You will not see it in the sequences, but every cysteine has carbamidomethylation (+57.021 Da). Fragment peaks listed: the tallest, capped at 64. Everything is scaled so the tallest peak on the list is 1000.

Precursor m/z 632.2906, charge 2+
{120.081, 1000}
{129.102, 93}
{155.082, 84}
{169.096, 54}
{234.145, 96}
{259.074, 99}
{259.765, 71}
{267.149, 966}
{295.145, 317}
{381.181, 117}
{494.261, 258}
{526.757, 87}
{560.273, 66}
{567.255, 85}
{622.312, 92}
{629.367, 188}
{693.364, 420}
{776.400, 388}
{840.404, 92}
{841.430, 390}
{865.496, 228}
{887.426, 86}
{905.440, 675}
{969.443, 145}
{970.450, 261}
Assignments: 234.145 y2 +SK, 381.181 y3 +M[Oxidation], 494.261 y4 +L, 693.364 y6 +AQ, 840.404 y7 +M[Oxidation], 969.443 y8 +E, 295.145 b2 +FF, 129.102 y1-H2O, 629.367 y6-CH4SO, 776.400 y7-CH4SO, 905.440 y8-CH4SO, 267.149 a2, 120.081 imm F
Shortlist:
1. FFEM[Oxidation]AQLM[Oxidation]SK [99%]
Modifications: oxidation on M4 and oxidation on M8; Molecular formula: C56H86N12O17S2; Calculated monoisotopic mass: 1262.5675 Da; Mass error: -0.7 ppm; Bond coverage: 6 of 9; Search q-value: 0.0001; Taxon: Trichoplusia ni; Stretches of unproven order: A5-Q6, S9-K10

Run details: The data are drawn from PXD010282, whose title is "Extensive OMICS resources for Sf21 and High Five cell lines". Species listed for the study: Spodoptera frugiperda and Trichoplusia ni. The sample: strain: High Five; material: cells; extract: tryptic peptides, high pH reversed-phase prefractionated; method: MaxQuant Andromeda peak list, HCD FTMS. Cleaved with trypsin. Fragment peaks have been charge-reduced to 1+ wherever their charge could be determined.